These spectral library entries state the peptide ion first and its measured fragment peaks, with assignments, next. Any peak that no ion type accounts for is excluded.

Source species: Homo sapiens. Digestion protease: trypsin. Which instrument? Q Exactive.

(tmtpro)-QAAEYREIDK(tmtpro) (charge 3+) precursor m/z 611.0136
    704.390|999 b4
    451.324|658 y1
    564.323|316 y6^2+
    566.347|249 y2
    690.857|198 b9^2+
    867.450|164 b5
    575.350|161 b3
    808.473|143 y4
    504.310|122 b2
    679.430|94 y3
ID confidence: 0.99